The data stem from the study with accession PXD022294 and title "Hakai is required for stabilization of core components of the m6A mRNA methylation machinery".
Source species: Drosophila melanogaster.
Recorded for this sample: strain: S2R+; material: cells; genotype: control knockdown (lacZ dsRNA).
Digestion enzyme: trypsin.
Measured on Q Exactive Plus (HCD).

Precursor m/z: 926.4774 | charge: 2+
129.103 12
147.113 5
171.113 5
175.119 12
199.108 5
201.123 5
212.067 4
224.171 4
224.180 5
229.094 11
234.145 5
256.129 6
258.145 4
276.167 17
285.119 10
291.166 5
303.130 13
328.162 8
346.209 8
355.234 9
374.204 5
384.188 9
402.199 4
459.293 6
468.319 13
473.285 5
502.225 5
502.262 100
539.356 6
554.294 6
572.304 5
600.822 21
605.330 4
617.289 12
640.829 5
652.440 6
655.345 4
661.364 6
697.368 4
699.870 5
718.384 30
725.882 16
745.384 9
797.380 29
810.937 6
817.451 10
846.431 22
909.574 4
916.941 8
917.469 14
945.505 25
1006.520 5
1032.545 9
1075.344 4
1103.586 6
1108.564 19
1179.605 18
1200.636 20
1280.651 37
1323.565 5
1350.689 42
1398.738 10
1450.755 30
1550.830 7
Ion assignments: {"y4": 502.26, "b14": 1350.69, "y11": 1280.65, "y13": 1450.76, "y8": 945.51, "y7": 846.43, "y9": 1108.56, "y10": 1179.61, "y2": 276.17, "y13(2+)": 725.88, "parent-H2O(2+)": 917.47, "b4": 303.13, "y1": 175.12, "y5": 617.29, "b4-H2O": 285.12, "y6": 745.38, "b5-H2O": 384.19, "b7-H2O": 554.29, "y15(2+)": 810.94, "y11(2+)": 640.83, "int(AV)": 171.11, "b7": 572.30, "int(VT)": 201.12, "b11": 1006.52, "a5": 374.20, "b5": 402.20, "b8-H2O": 655.35, "int(SAV)": 258.15, "y12(2+)": 697.37}
Best hit: GSSAVGLTAYVTKDPETR (confidence 0.99)
Modified residues: none
Chemical formula: C79H130N22O29
Calculated monoisotopic mass: 1850.9374 Da
Bond coverage: 14 of 17
Source protein: DNA replication licensing factor MCM4 (dpa, Q26454)
Protein positions: 539-556
Organism: Drosophila melanogaster
Neutral mass: 1850.940 Da
Residues the ladder does not order: G1-S3, P15-E16